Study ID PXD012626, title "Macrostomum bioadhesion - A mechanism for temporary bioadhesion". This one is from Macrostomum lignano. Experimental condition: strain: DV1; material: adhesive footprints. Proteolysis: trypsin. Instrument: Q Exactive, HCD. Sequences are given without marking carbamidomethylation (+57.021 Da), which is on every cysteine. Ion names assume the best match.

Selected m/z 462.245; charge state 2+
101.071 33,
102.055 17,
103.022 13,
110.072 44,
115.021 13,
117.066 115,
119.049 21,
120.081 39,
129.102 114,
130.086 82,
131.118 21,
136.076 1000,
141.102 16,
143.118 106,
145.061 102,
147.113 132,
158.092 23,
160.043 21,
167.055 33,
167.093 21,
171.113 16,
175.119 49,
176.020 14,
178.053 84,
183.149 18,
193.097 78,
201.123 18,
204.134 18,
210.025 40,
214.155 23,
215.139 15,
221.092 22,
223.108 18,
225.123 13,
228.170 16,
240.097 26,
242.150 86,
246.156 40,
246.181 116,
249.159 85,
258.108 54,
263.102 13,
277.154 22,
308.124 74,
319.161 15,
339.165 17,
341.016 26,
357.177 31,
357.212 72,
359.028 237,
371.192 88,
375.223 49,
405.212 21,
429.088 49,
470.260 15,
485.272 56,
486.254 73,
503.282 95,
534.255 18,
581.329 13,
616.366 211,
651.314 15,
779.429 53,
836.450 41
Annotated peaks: 147.113 -> y1 +K; 246.181 -> y2 +V; 375.223 -> y3 +E; 503.282 -> y4 +Q; 616.366 -> y5 +L; 779.429 -> y6 +Y; 836.450 -> y7 +G; 145.061 -> b2 +SG; 308.124 -> b3 +Y; 129.102 -> y1-H2O; 130.086 -> y1-NH3; 228.170 -> y2-H2O; 357.212 -> y3-H2O; 485.272 -> y4-H2O; 486.254 -> y4-NH3; 117.066 -> a2; 193.097 -> int. GY-CO; 214.155 -> int. LQ-CO; 221.092 -> int. GY; 240.097 -> int. QE-H2O; 242.150 -> int. LQ; 249.159 -> int. YL-CO; 258.108 -> int. QE; 277.154 -> int. YL; 339.165 -> int. QEV-H2O; 357.177 -> int. QEV; 371.192 -> int. LQE; 405.212 -> int. YLQ; 470.260 -> int. LQEV; 534.255 -> int. YLQE; 101.071 -> imm Q; 102.055 -> imm E; 136.076 -> imm Y
Ranking:
- SGYLQEVK (99%)
Share of listed intensity explained: 74%
Observed mass: 922.475 Da
Order taken from the database: none